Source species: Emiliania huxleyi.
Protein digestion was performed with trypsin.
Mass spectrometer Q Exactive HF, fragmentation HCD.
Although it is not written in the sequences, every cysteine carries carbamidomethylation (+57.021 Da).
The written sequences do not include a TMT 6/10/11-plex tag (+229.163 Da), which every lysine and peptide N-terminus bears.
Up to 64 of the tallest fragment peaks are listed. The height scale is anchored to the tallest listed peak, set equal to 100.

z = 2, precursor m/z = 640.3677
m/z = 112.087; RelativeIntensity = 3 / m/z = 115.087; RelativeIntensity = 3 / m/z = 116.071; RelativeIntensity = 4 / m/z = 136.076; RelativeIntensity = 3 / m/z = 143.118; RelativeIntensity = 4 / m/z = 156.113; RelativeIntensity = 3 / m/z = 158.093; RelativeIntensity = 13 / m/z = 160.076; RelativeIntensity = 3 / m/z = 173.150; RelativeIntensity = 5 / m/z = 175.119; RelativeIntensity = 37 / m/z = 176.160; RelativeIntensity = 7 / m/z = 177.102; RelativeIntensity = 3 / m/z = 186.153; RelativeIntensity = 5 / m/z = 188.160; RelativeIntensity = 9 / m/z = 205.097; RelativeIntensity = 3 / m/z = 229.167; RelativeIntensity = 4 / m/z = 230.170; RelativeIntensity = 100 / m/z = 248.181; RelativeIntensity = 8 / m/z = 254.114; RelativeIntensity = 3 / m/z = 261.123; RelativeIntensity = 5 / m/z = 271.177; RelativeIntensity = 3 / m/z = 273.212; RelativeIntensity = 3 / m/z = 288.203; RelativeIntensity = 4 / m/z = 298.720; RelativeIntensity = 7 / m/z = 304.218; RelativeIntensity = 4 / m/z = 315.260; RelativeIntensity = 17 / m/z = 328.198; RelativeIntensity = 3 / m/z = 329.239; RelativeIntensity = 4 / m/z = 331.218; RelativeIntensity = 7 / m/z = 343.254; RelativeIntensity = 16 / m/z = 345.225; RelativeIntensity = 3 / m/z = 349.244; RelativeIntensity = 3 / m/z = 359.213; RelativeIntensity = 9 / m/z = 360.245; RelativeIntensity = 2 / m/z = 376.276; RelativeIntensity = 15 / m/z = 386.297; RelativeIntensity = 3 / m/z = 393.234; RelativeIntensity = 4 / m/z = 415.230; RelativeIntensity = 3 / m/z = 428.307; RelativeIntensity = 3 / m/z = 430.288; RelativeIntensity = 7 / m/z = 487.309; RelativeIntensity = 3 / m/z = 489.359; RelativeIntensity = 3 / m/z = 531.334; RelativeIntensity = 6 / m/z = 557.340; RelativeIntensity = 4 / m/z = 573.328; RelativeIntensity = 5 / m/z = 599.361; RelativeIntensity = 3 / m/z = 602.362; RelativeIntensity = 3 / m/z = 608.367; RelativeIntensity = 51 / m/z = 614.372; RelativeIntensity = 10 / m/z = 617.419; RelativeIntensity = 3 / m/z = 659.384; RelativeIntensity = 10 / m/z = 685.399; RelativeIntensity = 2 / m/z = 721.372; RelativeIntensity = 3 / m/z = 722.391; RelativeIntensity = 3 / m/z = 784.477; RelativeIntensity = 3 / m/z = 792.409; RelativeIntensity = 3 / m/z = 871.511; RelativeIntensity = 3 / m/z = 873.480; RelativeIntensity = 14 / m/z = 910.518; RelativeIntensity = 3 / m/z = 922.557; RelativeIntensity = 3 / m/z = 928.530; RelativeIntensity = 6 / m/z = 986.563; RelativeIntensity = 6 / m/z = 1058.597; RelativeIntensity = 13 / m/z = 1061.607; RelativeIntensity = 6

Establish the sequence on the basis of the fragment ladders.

Precursor at m/z 640.3677 and 2+, hence neutral mass 1278.721 Da.

The y-ion series, read from the C-terminus, with a start of 19.018 (water plus a proton):
y1 175.119: +156.101 = R
y2 288.203: +113.084 = L/I
y3 345.225: +57.022 = G
y? 602.362: +257.137 = perhaps R + T (order unknown)
Remainder from the last y ion to MH+: 677.37 = residues not identified by this step

From a start of one proton (1.007), the b ions read from the N-terminal end:
b1 343.254: +342.247 = L/I with the terminal +229.16
b2 430.288: +87.034 = S
b3 531.334: +101.046 = T

Joining the ladders at b 531.334 and y 602.362: 147.04 = M(+15.99)

The steps fix LSTM[+15.9949]<gap 257.137>GLR, where a mass stands for residues that they leave open. I and L are not distinguished.

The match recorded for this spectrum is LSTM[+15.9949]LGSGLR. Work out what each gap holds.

LGS accounts for the 257.137 gap (calc. 257.138).
The whole peptide comes to 1278.717 Da, against 1278.721 measured.

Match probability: 99%
Fragment ions:
112.087 → imm(R-NH3)
158.093 → y1-NH3
175.119 → y1
230.170 → whole tag
271.177 → y2-NH3
288.203 → y2
315.260 → a1
328.198 → y3-NH3
343.254 → b1
345.225 → y3
415.230 → y4-NH3
430.288 → b2
531.334 → b3
602.362 → y6
608.367 → precursor-CH4SO²⁺
614.372 → b4-CH4SO
685.399 → y7-CH4SO
784.477 → b6-CH4SO
871.511 → b7-CH4SO
873.480 → y9-CH4SO
928.530 → b8-CH4SO
Apparently also in the isolation window: EFGTGALK, 2+, precursor 640.89. Ions: y1 376.276, y2 489.359, y4 617.419, b5 721.372, b6 792.409, y7 922.557